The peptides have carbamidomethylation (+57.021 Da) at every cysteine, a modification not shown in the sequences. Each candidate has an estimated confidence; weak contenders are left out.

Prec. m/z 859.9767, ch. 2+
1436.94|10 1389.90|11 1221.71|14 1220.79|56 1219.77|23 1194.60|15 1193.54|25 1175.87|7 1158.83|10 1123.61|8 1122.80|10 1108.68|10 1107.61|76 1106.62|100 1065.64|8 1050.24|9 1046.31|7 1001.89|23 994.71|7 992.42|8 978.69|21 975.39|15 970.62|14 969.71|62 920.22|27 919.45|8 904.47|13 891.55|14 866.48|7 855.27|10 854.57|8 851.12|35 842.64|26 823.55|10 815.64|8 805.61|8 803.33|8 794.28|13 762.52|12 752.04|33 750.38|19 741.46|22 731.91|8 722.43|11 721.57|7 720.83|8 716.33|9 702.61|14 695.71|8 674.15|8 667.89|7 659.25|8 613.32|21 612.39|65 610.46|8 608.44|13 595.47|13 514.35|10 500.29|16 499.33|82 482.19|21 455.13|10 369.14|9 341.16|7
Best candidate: SELGLLHDLELPVQR (prob. 0.99)
Mods: none
Chemical formula: C76H127N21O24
Theoretical neutral mass: 1717.9363 Da
Share of listed intensity explained: 53%
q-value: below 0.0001
Measured neutral mass: 1717.939 Da
Residues whose order the peaks leave open: S1-E2, G4-L5, P12-R15
Peaks accounted for:
* 369.14 = b4-H2O
* 499.33 = y4
* 500.29 = b5
* 595.47 = b6-H2O or y5-NH3
* 610.46 = y10²⁺
* 612.39 = y5
* 695.71 = y12²⁺
* 722.43 = a7
* 741.46 = y6
* 750.38 = b7
* 752.04 = y13²⁺
* 851.12 = parent-H2O²⁺
* 854.57 = y7
* 969.71 = y8
* 970.62 = y8 M+1
* 978.69 = b9
* 1106.62 = y9
* 1219.77 = y10
* 1220.79 = b11
* 1221.71 = b11 M+1
* 1389.90 = y12

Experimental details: Sample source (organism): Cutibacterium granulosum DSM 20700. The proteins had been digested by trypsin. MS/MS on Orbitrap Fusion Lumos, fragmentation by CID. Fragment m/z values are accurate only to about 0.5.